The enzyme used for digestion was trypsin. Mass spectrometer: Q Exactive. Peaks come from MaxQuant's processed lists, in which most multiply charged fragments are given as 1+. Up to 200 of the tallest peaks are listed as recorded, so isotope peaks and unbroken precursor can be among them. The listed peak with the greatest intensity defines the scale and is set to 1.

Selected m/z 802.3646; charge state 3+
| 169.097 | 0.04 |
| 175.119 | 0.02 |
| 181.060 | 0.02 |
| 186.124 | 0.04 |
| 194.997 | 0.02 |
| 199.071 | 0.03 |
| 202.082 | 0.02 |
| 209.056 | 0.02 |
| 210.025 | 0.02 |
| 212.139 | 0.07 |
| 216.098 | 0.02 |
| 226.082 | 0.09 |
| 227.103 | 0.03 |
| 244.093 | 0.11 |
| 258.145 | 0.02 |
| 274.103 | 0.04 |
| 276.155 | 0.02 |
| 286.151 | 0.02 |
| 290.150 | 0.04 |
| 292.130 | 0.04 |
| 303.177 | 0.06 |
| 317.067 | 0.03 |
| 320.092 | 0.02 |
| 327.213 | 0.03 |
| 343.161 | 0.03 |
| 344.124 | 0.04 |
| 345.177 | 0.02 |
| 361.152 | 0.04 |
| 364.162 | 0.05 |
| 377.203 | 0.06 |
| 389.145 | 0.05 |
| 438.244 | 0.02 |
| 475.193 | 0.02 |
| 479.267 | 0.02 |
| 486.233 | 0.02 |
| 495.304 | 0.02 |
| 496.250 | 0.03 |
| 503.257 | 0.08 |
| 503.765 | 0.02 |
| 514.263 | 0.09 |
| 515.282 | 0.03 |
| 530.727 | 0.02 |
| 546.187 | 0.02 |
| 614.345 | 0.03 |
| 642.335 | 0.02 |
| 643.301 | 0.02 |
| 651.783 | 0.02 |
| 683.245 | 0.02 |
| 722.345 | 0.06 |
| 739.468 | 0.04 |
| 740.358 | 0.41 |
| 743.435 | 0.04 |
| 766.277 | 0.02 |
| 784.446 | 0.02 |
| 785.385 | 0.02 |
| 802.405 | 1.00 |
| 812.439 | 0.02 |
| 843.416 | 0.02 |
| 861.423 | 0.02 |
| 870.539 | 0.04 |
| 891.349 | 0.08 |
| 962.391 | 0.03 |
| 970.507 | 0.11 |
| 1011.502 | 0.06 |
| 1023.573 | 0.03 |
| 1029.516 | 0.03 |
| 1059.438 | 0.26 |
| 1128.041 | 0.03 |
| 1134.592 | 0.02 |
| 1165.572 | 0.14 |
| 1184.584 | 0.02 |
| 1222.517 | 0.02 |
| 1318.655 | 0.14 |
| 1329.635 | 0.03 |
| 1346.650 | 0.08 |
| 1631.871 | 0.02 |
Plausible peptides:
1. ENYQGIRPAPGYPAC(+47.98)PEHTEK, good
Precursor error: -1.4 ppm | Matched intensity: 49% | Residues whose order the peaks leave open: E1-N2, Y3-R7, P8-A9, P10-G11, E20-K21
Peaks accounted for: 276.155 (y2) | 377.203 (y3) | 514.263 (y4) | 643.301 (y5) | 740.358 (y6) | 891.349 (y7) | 962.391 (y8) | 1059.438 (y9) | 1222.517 (y10) | 244.093 (b2) | 861.423 (b7) | 1029.516 (b9) | 1346.650 (b12) | 722.345 (b13++) | 258.145 (y2-H2O) | 496.250 (y4-H2O) | 226.082 (b2-H2O) | 389.145 (b3-H2O) | 843.416 (b7-H2O) | 1011.502 (b9-H2O) | 1165.572 (b11-H2O) | 1329.635 (b12-NH3) | 216.098 (a2) | 1318.655 (a12) | 169.097 (int PA) | 227.103 (int PE) | 292.130 (int YQ) | 320.092 (int PAC(+47.98)) | 327.213 (int GIR) | 364.162 (int PEH) | 486.233 (int PAPGY) | 546.187 (int PAC(+47.98)PE) | 683.245 (int PAC(+47.98)PEH)